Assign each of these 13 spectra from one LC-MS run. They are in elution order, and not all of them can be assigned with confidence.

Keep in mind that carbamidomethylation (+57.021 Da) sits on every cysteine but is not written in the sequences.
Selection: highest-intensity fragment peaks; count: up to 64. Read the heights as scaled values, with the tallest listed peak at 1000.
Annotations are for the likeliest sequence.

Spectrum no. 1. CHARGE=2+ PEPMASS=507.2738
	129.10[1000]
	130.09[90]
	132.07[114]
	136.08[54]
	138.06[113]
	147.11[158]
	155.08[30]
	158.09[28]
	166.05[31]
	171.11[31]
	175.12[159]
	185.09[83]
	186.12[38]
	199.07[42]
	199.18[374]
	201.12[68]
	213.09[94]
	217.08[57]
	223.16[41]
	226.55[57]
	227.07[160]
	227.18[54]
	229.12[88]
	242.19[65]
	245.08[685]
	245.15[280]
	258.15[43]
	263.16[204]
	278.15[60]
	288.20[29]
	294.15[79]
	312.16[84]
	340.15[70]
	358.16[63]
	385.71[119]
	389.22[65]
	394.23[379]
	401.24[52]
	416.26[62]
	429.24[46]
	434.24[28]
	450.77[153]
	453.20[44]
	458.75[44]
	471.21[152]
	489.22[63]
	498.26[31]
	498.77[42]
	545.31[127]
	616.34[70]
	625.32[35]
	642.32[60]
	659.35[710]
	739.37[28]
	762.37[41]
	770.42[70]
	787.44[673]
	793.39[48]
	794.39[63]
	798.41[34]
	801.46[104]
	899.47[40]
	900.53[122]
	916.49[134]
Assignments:
- 129.10: y1-H2O
- 130.09: y1-NH3
- 147.11: y1
- 185.09: a2
- 213.09: b2
- 258.15: y2-NH3
- 389.22: y3
- 401.24: y7²⁺
- 458.75: y8²⁺
- 498.26: precursor-H2O²⁺
- 616.34: y5
- 739.37: b7
- 801.46: y7
- 899.47: y8-NH3
- 916.49: y8
Possible peptides:
* PDGKNINQK, fairly high

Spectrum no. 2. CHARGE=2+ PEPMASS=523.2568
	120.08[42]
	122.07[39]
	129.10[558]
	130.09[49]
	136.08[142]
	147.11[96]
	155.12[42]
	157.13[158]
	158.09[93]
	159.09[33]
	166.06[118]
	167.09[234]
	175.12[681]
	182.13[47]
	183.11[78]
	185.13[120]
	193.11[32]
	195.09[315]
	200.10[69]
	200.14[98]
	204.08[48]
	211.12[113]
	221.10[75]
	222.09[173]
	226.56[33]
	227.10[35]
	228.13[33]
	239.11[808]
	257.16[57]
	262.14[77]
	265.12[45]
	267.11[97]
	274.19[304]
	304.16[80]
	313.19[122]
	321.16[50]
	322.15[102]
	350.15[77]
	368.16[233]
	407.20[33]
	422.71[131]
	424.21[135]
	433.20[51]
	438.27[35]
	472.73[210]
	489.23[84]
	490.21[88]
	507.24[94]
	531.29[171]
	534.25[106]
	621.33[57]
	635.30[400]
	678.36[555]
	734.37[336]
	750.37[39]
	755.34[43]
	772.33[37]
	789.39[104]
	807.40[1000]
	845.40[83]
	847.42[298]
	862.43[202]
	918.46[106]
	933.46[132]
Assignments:
- 120.08: imm F
- 158.09: y1-NH3
- 175.12: y1
- 211.12: a2
- 221.10: b2-H2O
- 239.11: b2
- 257.16: y2-NH3
- 267.11: internal HE
- 274.19: y2
- 350.15: b3-H2O
- 368.16: b3
- 472.73: y8²⁺
- 531.29: y5
- 678.36: y6
- 772.33: b7
- 789.39: y7-H2O
- 807.40: y7
Possible peptides:
* THEFGAEVR, high

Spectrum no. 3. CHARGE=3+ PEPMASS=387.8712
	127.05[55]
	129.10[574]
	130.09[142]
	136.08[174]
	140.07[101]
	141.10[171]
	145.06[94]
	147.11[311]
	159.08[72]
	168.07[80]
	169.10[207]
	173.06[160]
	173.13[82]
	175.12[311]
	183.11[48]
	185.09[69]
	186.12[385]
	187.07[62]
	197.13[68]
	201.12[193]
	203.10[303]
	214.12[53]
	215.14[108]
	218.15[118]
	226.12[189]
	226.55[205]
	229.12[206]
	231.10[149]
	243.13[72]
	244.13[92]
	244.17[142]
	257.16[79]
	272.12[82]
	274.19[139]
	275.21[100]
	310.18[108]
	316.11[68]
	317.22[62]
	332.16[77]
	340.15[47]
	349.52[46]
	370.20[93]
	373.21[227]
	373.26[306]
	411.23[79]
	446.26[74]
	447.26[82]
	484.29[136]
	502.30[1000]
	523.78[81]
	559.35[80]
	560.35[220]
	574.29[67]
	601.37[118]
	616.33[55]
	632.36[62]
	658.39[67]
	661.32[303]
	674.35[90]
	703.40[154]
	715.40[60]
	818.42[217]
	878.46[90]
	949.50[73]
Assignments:
- 129.10: y1-H2O
- 130.09: y1-NH3
- 147.11: y1
- 203.10: a2
- 231.10: b2
- 275.21: y2
- 632.36: y5
- 703.40: y6
- 818.42: y7
Possible peptides:
* TELDAEDLKK, fairly high

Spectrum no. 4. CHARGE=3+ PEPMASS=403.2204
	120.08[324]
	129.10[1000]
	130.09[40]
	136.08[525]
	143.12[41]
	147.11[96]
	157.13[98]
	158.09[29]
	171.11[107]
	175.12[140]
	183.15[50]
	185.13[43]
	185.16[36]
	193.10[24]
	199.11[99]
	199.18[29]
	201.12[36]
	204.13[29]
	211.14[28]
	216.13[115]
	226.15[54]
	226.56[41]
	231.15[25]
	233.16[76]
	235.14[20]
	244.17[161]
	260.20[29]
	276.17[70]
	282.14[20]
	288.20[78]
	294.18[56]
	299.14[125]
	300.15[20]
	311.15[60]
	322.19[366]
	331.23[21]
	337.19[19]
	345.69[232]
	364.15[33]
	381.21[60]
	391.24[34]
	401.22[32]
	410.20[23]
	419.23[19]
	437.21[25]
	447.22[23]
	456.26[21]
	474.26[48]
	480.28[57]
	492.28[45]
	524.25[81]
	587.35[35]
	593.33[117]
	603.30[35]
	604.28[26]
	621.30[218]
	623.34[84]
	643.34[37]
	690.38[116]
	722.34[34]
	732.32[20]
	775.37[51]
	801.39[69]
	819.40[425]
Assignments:
- 120.08: imm F
- 158.09: y1-NH3
- 175.12: y1
- 233.16: a2
- 235.14: b4-NH3²⁺
- 294.18: b5²⁺
- 311.15: y5²⁺
- 322.19: y2
- 410.20: y7²⁺
- 437.21: y3
- 524.25: y4
- 587.35: b5
- 621.30: y5
- 722.34: y6
- 801.39: y7-H2O
- 819.40: y7
Possible peptides:
* IFKPTPSDFR, high

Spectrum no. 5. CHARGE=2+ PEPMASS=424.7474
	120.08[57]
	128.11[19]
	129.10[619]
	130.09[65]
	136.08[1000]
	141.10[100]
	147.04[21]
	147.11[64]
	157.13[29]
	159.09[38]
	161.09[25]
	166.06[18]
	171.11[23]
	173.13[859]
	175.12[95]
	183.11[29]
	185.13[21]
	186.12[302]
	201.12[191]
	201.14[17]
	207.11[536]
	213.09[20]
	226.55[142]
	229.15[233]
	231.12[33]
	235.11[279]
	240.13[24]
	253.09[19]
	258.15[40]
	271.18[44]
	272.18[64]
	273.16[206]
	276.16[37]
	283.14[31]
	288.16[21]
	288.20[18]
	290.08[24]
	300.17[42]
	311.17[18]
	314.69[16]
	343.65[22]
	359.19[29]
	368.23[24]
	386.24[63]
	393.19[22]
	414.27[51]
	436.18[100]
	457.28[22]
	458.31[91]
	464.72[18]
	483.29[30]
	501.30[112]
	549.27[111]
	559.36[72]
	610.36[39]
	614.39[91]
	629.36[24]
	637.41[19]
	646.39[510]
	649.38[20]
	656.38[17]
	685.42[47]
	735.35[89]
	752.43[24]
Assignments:
- 136.08: imm Y
- 207.11: a2
- 229.15: y2
- 235.11: b2
- 240.13: internal LSG-H2O
- 258.15: internal LSG
- 273.16: internal SGK
- 386.24: internal LSGK
- 414.27: y4
- 483.29: y5-H2O
- 501.30: y5
- 614.39: y6
- 685.42: y7
Possible peptides:
* YALSGKPL, fairly high

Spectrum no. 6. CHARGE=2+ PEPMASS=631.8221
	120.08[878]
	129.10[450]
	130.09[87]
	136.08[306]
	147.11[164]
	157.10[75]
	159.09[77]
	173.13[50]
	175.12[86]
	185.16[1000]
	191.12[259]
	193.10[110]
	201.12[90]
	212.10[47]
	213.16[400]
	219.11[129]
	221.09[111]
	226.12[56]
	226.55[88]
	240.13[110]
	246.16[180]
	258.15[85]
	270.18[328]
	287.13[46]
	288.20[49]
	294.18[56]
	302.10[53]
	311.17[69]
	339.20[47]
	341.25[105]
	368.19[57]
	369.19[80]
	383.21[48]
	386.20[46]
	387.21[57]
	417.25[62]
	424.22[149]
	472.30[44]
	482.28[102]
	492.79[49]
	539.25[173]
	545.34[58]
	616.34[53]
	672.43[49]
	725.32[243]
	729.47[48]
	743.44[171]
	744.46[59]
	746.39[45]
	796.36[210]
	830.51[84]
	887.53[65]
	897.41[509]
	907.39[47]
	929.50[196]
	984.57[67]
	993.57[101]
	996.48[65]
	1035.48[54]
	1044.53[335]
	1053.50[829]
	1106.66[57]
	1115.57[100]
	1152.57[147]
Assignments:
- 120.08: imm F
- 191.12: a2
- 219.11: b2
- 302.10: internal DGE
- 417.25: y3
- 743.44: y6
- 929.50: y8
- 1044.53: y9
Possible peptides:
* FADGEINVRIE, fairly high

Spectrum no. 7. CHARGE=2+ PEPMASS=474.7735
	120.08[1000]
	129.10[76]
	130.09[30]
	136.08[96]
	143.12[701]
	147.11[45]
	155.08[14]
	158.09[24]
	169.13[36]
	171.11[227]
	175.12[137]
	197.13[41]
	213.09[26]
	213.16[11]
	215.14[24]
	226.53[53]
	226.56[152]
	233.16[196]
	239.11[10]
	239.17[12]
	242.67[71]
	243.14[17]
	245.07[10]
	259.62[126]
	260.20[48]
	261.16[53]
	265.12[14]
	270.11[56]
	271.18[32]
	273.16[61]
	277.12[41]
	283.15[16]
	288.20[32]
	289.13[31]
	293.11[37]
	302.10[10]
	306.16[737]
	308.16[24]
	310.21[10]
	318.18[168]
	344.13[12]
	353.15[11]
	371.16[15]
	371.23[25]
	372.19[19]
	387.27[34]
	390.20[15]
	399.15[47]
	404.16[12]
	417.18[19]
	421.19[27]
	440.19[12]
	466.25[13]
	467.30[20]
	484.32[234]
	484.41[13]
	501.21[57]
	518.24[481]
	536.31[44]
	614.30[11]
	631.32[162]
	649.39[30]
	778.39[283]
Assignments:
- 120.08: imm F
- 129.10: y1-H2O
- 130.09: y1-NH3
- 143.12: a2
- 147.11: y1
- 171.11: b2
- 260.20: y2
- 371.23: y3-H2O
- 372.19: internal EIF-H2O
- 390.20: internal EIF
- 466.25: precursor-NH3²⁺
- 536.31: y4
- 649.39: y5
Possible peptides:
* GIEIFEIK, medium

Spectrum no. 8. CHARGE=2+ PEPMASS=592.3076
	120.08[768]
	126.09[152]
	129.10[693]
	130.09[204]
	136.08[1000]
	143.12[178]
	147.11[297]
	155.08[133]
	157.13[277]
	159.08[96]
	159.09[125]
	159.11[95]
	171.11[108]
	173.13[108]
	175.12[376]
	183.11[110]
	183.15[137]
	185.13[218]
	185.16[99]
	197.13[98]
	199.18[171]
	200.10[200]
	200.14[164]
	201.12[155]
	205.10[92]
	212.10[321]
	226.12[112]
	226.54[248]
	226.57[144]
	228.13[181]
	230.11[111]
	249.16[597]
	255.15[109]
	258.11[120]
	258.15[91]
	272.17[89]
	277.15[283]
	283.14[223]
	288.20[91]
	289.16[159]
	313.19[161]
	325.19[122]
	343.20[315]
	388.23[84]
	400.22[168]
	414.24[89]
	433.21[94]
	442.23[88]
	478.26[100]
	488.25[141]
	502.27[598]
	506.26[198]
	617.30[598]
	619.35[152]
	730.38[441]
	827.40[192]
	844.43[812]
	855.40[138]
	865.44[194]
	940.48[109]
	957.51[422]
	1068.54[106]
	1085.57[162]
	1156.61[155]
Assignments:
- 157.13: a2
- 159.09: imm W
- 171.11: y2-H2O
- 185.13: b2
- 228.13: y3-H2O
- 313.19: b3
- 325.19: y4-H2O
- 343.20: y4
- 400.22: y5
- 414.24: a4
- 442.23: b4
Possible peptides:
* AIQEWGVGPGAV, medium

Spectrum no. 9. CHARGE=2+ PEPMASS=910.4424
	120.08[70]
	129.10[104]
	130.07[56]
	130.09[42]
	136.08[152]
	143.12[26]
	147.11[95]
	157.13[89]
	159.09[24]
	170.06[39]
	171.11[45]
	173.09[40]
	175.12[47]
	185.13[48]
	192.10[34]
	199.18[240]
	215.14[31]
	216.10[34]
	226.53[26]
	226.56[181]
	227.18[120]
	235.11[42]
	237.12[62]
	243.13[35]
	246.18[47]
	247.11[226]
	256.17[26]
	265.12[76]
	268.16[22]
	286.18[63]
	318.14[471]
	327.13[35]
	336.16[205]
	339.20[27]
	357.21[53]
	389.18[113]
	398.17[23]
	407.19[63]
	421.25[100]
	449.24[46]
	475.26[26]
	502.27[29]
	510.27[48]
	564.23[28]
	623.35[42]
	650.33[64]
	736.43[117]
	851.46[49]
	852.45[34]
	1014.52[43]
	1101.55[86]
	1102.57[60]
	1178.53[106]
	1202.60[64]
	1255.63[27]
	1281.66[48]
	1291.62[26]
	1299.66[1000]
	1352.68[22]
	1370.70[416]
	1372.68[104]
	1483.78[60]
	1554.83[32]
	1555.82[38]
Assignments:
- 136.08: imm Y
- 143.12: a2
- 159.09: imm W
- 171.11: b2
- 175.12: y1
- 339.20: b4-H2O
- 357.21: b4
- 1178.53: y9
- 1291.62: y10
Possible peptides:
* GIVSGDLPENGAWYWR, low

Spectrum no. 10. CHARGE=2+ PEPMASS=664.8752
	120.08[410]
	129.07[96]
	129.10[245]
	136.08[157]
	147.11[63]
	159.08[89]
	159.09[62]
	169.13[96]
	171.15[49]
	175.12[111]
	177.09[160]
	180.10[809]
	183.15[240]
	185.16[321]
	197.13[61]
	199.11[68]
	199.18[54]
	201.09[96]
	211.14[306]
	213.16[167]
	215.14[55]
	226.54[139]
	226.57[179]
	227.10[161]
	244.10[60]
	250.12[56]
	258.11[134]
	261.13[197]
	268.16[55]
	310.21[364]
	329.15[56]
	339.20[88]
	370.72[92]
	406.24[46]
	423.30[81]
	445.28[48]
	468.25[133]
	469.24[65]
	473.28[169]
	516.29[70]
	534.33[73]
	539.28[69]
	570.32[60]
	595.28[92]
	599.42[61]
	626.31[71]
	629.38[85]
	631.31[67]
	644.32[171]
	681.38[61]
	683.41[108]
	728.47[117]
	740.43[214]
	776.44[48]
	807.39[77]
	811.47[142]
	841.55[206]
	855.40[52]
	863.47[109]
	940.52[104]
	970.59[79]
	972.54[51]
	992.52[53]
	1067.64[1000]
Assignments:
- 136.08: imm Y
- 159.08: y2-H2O
- 177.09: y2
- 185.16: a2
- 213.16: b2
- 310.21: b3
- 423.30: b4
- 626.31: y7-H2O
- 644.32: y7
- 807.39: y8
Possible peptides:
* IVPIVYPIGAEAS, high

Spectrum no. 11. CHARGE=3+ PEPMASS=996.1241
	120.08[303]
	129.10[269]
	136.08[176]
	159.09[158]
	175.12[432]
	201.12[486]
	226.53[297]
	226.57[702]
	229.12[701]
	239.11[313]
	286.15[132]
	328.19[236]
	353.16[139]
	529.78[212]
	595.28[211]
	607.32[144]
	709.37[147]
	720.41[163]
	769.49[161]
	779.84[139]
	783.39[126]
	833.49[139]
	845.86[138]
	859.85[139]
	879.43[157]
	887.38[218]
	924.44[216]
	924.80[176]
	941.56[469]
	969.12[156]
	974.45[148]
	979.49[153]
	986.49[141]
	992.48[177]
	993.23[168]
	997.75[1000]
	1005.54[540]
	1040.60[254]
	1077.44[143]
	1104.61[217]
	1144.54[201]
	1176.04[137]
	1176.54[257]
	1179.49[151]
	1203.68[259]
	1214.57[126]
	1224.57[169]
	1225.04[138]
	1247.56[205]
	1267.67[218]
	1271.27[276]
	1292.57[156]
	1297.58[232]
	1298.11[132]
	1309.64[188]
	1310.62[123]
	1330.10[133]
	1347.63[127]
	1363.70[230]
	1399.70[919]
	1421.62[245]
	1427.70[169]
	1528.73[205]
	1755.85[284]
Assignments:
- 120.08: imm F
- 136.08: imm Y
- 175.12: y1
- 201.12: a2
- 229.12: b2
- 328.19: b3
- 607.32: y5
- 720.41: y6
- 769.49: y7-CH4SO
- 779.84: b12²⁺
- 833.49: y7
- 859.85: b13²⁺
- 887.38: b7
- 974.45: precursor-CH4SO³⁺
- 1005.54: y9
- 1104.61: y10
- 1176.04: y19²⁺
- 1176.54: y19²⁺ isotope
- 1179.49: b9
- 1247.56: y20-NH3²⁺
- 1267.67: y11
- 1292.57: b10
- 1363.70: y12-CH4SO
- 1421.62: b11
- 1427.70: y12
Possible peptides:
* EVVFCHDYEIEHCYVGDLLSVVM[Oxidation]R isolated at M+1, high

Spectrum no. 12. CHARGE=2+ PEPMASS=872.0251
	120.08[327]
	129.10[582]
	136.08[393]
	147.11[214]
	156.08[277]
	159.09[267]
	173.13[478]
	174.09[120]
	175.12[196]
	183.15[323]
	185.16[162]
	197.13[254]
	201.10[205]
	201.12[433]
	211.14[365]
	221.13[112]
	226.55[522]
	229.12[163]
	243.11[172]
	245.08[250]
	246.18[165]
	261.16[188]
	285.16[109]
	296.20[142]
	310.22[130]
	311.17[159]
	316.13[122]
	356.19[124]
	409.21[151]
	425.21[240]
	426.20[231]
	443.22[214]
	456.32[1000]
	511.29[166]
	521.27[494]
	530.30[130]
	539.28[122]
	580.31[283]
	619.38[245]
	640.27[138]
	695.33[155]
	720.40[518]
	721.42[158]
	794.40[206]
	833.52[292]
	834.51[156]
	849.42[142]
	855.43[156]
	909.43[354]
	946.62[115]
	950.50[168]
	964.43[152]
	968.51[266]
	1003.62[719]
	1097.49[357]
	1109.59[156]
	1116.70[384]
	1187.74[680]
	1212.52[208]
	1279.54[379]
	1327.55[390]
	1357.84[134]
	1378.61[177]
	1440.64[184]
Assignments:
- 129.10: y1-H2O
- 136.08: imm Y
- 147.11: y1
- 173.13: a2
- 201.12: b2
- 243.11: internal ANG
- 246.18: y2
- 285.16: internal NGI
- 356.19: internal IANG
- 425.21: b5-H2O
- 426.20: b5-NH3
- 443.22: b5
- 456.32: y4
- 539.28: b6-NH3
- 619.38: y5
- 833.52: y7
- 1003.62: y9
- 1116.70: y10
- 1187.74: y11
- 1357.84: y13
Possible peptides:
* SIANGIALGIITYPIVK, high

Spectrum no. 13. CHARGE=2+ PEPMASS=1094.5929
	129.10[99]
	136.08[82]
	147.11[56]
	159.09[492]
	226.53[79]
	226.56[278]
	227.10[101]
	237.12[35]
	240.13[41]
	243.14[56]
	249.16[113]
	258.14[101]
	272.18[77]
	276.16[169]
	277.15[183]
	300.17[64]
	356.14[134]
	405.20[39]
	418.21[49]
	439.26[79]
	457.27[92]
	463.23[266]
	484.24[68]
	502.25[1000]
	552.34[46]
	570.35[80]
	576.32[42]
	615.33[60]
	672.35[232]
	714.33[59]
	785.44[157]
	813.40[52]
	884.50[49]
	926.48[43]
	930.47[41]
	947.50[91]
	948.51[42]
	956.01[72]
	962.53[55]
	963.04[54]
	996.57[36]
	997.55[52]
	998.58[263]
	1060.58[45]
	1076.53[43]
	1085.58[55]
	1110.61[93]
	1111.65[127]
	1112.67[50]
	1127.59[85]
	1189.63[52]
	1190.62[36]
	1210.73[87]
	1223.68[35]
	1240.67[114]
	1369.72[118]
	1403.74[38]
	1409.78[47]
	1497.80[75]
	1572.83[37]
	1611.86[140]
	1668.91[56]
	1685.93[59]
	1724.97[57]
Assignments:
- 129.10: y1-H2O
- 136.08: imm Y
- 147.11: y1
- 159.09: imm W
- 227.10: internal PE
- 243.14: internal NK
- 249.16: a2
- 258.14: y2-H2O
- 272.18: internal LW-CO
- 276.16: y2
- 277.15: b2
- 300.17: internal LW
- 356.14: internal PEE
- 405.20: y3
- 463.23: b3
- 484.24: y4-H2O
- 502.25: y4
- 576.32: b4
- 615.33: y5
- 672.35: y6
- 785.44: y7
- 930.47: b7-NH3
- 947.50: b7
- 956.01: y16²⁺
- 1060.58: b8
- 1085.58: precursor-NH3²⁺
- 1127.59: y10
- 1189.63: b9
- 1240.67: y11
- 1369.72: y12
- 1497.80: y13
- 1572.83: b13
- 1611.86: y14
- 1668.91: b14-NH3
- 1685.93: b14
Possible peptides:
* YLWINKELENVLGLPEEK isolated at M+1, high

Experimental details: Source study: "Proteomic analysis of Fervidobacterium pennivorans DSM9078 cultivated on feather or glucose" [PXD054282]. Taxon: Fervidobacterium pennivorans DSM 9078. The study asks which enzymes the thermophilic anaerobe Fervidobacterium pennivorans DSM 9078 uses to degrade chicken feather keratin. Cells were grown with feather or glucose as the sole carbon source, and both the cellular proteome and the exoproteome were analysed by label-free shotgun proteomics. Sample details: strain: DSM 9078; genome: CP003260. Digestion was done with trypsin. MS/MS acquired on Orbitrap Exploris 480.